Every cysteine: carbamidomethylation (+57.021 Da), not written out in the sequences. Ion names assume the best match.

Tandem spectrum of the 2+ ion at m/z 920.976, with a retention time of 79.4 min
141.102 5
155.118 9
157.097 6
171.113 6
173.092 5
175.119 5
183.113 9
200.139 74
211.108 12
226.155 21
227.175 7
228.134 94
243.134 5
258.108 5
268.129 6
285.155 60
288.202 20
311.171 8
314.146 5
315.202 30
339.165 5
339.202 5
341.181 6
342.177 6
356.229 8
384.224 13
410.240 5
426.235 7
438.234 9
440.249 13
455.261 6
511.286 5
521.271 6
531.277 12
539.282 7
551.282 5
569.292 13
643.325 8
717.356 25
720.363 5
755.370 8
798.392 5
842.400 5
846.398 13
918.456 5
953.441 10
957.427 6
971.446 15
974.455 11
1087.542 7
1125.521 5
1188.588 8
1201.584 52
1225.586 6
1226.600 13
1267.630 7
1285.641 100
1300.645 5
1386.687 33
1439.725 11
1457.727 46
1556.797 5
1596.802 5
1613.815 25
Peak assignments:
- 1285.641: y11
- 228.134: b2
- 200.139: a2
- 285.155: b3
- 1457.727: y13
- 1386.687: y12
- 315.202: y3
- 717.356: y6
- 1613.815: y15
- 226.155: int. PK
- 440.249: int. PTLQ
- 384.224: b4
- 846.398: y7
- 569.292: int. PTLQE
- 531.277: y5
- 211.108: b2-NH3
- 974.455: y8
- 1439.725: y13-H2O
- 438.234: b5-NH3
- 755.370: int. PTLQEW
- 643.325: y11^2+
- 1188.588: y10
- 356.229: a4
- 426.235: y4-H2O
- 539.282: b6-NH3
- 1087.542: y9
- 1267.630: y11-H2O
- 455.261: b5
- 171.113: int. IG
- 957.427: y8-NH3
- 157.097: int. GV
- 268.129: b3-NH3
- 720.363: y13-H2O^2+
- 173.092: int. AT
- 1556.797: y14
- 258.108: int. QE
- 1596.802: y15-NH3
Best match: NIGVATPTLQEWSEPKA
P(correct): 0.99
Lower-ranked matches: nothing close
Mods: none
Theoretical neutral mass: 1839.9367 Da
Matched intensity: 76%
Protein match: Isochorismatase family protein rutB (KK1_000352, A0A151SHD6)
Species: Cajanus cajan
Precursor neutral mass: 1839.937 Da

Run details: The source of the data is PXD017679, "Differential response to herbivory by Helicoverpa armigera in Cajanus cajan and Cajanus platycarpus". This sample is of Cajanus cajan origin. The protease used was trypsin. For these measurements the instrument was Q Exactive HF.